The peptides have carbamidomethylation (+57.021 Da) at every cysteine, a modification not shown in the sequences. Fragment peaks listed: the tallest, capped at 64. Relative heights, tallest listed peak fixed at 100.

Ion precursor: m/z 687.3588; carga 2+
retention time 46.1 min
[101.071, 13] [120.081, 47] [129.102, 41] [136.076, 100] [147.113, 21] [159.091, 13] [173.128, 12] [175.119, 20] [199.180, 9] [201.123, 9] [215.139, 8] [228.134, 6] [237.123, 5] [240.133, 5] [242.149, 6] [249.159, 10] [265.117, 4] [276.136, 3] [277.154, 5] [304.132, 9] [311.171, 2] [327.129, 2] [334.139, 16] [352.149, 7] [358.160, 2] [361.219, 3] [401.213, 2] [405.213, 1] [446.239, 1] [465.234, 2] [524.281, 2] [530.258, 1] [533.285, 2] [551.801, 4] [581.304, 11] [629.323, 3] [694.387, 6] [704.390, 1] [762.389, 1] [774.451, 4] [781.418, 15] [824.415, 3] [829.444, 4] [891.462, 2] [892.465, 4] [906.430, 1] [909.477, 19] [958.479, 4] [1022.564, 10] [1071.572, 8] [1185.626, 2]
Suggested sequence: TSYLQSLGYSVR
Confidence in the match: near certain, 99%
Could also be: -
Modifications: none; Elemental formula: C61H96N16O20; Backbone bonds with an ion: 9 of 11; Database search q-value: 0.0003; Species: Bos taurus; Precursor neutral mass: 1372.703 Da
Peaks accounted for:
ion	m/z
y1 +R	175.119
y3 +SV	361.219
y4 +Y	524.281
y5 +G	581.304
y6 +L	694.387
y7 +S	781.418
y8 +Q	909.477
y9 +L	1022.564
y10 +Y	1185.626
b3 +TSY	352.149
b4 +L	465.234
y8-H2O	891.462
y8-H2O^2	446.239
b3-H2O	334.139
internal SL-CO	173.128
internal SL	201.123
internal LQ	242.149
internal YL-CO	249.159
internal YL	277.154
internal YLQ	405.213
immonium Q	101.071
immonium Y	136.076

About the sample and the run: Sample origin: Bos taurus. Sample details: material: rumen fluid; extract: SDS lysate, in-gel tryptic digest. The sample was digested using trypsin. MS used: Q Exactive HF.